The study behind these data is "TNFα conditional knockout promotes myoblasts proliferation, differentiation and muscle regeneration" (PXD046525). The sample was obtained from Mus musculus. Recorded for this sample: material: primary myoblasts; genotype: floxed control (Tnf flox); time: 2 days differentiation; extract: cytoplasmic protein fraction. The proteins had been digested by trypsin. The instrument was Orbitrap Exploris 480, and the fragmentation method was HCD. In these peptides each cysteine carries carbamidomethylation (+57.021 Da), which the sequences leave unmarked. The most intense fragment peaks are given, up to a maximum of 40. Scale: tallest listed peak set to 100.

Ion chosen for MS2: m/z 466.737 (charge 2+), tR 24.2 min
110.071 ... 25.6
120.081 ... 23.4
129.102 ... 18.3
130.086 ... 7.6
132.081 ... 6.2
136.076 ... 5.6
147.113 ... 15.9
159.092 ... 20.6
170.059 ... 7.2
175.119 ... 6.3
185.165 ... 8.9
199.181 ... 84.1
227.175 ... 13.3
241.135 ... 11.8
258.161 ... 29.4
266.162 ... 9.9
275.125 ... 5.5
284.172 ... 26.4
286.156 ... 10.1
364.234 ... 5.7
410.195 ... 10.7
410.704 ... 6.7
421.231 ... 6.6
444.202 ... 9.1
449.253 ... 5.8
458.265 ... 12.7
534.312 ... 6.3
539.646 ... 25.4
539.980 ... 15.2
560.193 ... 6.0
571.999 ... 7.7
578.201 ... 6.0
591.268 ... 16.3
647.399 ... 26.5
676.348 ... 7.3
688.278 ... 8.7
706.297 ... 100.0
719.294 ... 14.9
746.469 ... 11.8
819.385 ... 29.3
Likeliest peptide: LIDFCHK - 0.99
Molecular formula: C42H65N11O11S; Monoisotopic mass: 931.4586 Da; Share of listed intensity explained: 59%; Bond coverage: 6 of 6
Assigned peaks:
706.297  y5
199.181  a2
819.385  y6
284.172  y2
110.071  Imm-H
120.081  Imm-F
129.102  y1-H2O
591.268  y4
147.113  y1
227.175  b2
410.195  y6++
266.162  y2-H2O
444.202  y3
130.086  y1-NH3
560.193  internal DFCH